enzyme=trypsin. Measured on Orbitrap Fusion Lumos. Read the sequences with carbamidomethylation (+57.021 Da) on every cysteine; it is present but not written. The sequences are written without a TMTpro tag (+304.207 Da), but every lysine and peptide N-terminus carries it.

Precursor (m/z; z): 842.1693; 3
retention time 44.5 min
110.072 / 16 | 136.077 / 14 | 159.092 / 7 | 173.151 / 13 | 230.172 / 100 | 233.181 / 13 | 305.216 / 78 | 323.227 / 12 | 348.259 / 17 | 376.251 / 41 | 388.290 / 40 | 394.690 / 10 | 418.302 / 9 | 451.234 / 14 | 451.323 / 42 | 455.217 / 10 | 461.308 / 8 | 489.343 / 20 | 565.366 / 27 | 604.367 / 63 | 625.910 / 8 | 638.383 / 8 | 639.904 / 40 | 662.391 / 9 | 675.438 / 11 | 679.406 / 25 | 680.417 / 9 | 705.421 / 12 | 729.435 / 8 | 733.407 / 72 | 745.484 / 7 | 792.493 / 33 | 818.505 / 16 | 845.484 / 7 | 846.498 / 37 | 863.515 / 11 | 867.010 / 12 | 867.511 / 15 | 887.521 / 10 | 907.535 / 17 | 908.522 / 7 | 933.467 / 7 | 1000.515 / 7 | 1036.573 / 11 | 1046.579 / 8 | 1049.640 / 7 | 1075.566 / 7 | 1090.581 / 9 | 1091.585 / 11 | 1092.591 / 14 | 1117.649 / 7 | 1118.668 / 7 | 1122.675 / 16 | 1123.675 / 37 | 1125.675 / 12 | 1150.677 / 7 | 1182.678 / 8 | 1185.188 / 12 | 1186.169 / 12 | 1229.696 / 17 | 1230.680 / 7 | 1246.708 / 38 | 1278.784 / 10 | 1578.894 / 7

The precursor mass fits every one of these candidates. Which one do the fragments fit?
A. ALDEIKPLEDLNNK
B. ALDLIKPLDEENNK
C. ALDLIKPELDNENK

Best fit: A
Matched b and y fragment ions: 15 for A, 6 for B and 6 for C.

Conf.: 99%
Explained peaks: 305.216 whole tag | 348.259 a1 | 376.251 b1 | 451.323 y1 | 455.217 PLED internal | 489.343 b2 | 565.366 y2 | 604.367 b3 | 639.904 b6^2+ | 662.391 y3-NH3 | 675.438 EIK internal | 679.406 y3 | 733.407 b4 | 792.493 y4 | 818.505 a5 | 846.498 b5 | 867.010 b10^2+ | 867.511 b10^2+ M+1 | 907.535 y5 | 1036.573 y6 | 1229.696 y8-NH3 | 1246.708 y8 | 1278.784 b6